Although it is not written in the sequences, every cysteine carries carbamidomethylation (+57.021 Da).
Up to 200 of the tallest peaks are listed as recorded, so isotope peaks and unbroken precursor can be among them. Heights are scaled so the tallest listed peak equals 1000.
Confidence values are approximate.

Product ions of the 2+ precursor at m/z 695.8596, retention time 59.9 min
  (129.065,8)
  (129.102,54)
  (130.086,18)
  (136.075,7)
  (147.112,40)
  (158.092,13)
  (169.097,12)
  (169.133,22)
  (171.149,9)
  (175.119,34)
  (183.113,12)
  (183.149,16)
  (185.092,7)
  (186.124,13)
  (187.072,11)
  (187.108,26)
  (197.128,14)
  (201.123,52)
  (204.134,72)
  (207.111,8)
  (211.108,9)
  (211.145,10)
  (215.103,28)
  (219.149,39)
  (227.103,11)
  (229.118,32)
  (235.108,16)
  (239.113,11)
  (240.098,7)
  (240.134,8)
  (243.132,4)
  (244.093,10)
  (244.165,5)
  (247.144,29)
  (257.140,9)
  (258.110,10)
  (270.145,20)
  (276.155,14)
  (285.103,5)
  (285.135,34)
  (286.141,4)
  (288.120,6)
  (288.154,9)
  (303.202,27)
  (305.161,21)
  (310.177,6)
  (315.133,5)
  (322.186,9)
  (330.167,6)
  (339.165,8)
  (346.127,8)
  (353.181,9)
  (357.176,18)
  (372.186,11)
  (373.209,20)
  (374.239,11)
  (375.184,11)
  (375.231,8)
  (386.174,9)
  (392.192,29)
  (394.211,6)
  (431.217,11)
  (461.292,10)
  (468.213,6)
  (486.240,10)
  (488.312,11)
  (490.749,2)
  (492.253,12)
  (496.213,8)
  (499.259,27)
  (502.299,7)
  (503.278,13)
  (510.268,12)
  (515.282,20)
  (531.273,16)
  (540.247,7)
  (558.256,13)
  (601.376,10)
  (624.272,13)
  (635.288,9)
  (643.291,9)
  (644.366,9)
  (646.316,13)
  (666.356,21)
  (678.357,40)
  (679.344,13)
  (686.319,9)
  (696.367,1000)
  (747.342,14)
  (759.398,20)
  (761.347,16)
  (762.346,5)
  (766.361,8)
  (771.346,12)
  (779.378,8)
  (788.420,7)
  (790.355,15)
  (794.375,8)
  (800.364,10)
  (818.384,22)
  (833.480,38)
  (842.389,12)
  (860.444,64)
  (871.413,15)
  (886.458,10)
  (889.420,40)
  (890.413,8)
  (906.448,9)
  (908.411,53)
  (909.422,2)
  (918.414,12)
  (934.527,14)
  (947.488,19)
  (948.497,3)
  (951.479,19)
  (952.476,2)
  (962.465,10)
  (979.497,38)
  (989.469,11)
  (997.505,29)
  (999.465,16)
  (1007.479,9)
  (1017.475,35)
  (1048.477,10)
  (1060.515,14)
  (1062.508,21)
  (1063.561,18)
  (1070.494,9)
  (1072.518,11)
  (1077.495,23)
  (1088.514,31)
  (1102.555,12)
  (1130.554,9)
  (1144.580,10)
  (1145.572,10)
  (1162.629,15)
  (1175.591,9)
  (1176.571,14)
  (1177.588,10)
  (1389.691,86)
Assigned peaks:
129.102  y1-H2O
130.086  y1-NH3
147.112  y1
186.124  y2-H2O
187.108  y2-NH3
204.134  y2
219.149  a2
247.144  b2
258.110  int DAA
288.120  int TDA
303.202  y3
374.239  y4
394.211  b3
490.749  y10-NH3++
499.259  y10++
502.299  y5
503.278  a4
531.273  b4
644.366  y7
646.316  y12++
747.342  b6
759.398  y8
800.364  b7-H2O
818.384  b7
860.444  y9
871.413  b8-H2O
889.420  b8
979.497  y10-H2O
997.505  y10
999.465  b9-H2O
1017.475  b9
1060.515  a10
1070.494  b10-H2O
1088.514  b10
1144.580  y11
Plausible peptides:
1. VFFHTDAAQAVGK (confidence 99%)
Calculated mass: 1389.7041 Da
Bond coverage: 12 of 12
Observed mass: 1389.705 Da
Order not shown by the fragments: none

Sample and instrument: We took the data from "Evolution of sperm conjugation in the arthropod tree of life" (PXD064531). Sample conditions: organism: Lepyronia quadrangularis; material: spermatostyles (pooled from several males); extract: SDS-PAGE gel slice, in-gel tryptic digest; fraction: gel slice 3. The sample was digested using trypsin. Acquisition was done on Orbitrap Fusion Lumos.